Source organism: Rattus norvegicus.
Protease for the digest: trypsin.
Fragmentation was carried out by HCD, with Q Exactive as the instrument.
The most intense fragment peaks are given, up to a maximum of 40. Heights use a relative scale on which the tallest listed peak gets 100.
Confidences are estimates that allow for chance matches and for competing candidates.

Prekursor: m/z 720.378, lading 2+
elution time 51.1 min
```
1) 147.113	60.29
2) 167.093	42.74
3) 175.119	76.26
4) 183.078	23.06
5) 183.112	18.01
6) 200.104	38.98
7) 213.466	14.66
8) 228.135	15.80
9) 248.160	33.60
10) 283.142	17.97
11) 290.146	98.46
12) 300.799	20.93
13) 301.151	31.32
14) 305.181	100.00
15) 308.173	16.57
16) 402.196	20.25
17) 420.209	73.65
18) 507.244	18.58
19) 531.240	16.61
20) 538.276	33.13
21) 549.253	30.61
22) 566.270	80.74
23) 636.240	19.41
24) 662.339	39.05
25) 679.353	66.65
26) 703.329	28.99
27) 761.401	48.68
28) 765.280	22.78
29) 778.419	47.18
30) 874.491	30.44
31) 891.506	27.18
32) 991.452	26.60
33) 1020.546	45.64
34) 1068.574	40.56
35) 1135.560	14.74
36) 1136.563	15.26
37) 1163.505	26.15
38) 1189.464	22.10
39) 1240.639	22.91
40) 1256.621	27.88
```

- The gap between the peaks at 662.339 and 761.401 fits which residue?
  The interval measures 99.062 and matches valine (V), residue mass 99.068.

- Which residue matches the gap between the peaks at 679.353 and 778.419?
  The gap comes to 99.066. The residue that fits is valine (V), residue mass 99.068.

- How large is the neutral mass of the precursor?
  That works out to 1438.741 Da: (m/z − 1.00728) × 2.

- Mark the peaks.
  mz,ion
147.113,y1+
248.160,y2+
305.181,y3+
420.209,y4+
549.253,y5+
662.339,y6+
761.401,y7+
874.491,y8+
1068.574,y9+
1240.639,y11+
200.104,b2+
301.151,b3+
566.270,b5+
679.353,b6+
778.419,b7+
891.506,b8+
1020.546,b9+
1135.560,b10+
402.196,y4-H2O+
531.240,y5-H2O+
183.078,b2-NH3+
283.142,b3-H2O+
538.276,a5+
308.173,H(+57.02)I internal
1136.563,b10+ 13C

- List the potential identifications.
  AQTAH(+57.02)IVLEDGTK, 0.90

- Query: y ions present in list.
  y1, y2, y3, y4, y5, y6, y7, y8, y9 and y11.

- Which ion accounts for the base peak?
  The peak at m/z 305.181 belongs to y3+, i.e. the last 3 residues (GTK), charge 1+.

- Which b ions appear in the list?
  b2, b3, b5, b6, b7, b8, b9 and b10.